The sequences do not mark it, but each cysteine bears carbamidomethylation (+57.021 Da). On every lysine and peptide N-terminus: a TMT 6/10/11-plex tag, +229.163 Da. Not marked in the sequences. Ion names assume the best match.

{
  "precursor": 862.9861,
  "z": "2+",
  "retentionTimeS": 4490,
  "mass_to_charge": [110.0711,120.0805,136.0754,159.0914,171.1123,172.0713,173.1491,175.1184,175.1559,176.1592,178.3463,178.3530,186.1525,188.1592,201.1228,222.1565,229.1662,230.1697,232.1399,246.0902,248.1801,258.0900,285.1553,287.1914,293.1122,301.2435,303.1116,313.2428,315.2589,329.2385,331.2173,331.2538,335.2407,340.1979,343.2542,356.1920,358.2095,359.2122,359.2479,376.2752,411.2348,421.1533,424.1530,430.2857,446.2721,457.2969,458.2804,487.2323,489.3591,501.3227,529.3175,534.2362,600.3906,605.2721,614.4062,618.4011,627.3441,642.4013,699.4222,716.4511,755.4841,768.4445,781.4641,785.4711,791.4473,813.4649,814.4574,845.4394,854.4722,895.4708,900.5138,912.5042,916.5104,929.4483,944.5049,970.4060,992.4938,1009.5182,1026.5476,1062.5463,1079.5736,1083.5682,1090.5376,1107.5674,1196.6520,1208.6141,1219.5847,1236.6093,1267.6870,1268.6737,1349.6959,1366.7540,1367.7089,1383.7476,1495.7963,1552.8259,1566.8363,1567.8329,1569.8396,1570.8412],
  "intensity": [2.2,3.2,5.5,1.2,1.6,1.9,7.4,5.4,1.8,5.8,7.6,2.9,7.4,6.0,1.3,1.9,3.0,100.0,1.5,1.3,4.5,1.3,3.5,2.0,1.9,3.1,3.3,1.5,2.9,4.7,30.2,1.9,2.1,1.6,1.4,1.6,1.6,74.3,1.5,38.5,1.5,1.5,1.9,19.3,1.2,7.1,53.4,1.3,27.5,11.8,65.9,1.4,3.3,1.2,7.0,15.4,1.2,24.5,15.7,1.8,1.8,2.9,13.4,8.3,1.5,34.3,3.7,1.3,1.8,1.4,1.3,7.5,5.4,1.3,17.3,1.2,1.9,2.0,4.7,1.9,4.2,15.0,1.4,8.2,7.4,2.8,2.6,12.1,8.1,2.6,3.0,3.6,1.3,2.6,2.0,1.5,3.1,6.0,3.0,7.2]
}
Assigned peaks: imm(Y) 136.0754, int(VA) 171.1123, int(GN) 172.0713, whole tag 230.1697, int(NM) 246.0902, int(LGN) 285.1553, int(YE) 293.1122, int(GNM) 303.1116, a1 331.2173, int(ALGN) 356.1920, b1 359.2122, y1-17 359.2479, y1 376.2752, int(MYE) 424.1530, a2 430.2857, b2 458.2804, y2 489.3591, a3 501.3227, b3 529.3175, y3-18 600.3906, a4 614.4062, y3 618.4011, b4 642.4013, b5 699.4222, y4 781.4641, a6 785.4711, b6 813.4649, precursor-17(2+) 854.4722, y5-17 895.4708, y5 912.5042, a7 916.5104, b7 944.5049, y6-17 1009.5182, y6 1026.5476, a8 1079.5736, y7 1083.5682, b8-17 1090.5376, b8 1107.5674, y8 1196.6520, a9 1208.6141, b9-17 1219.5847, b9 1236.6093, y9 1267.6870, b10 1349.6959, y10 1366.7540
Assignment: EVALGNMYELK, secure
Modifications: only the fixed ones; Share of listed intensity explained: 81%; Cleavages seen: 10 of 10; Order not shown by the fragments: none

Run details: Species listed for the study: Homo sapiens and Mus musculus. Cleavage enzyme: trypsin. These are HCD spectra acquired on LTQ Orbitrap.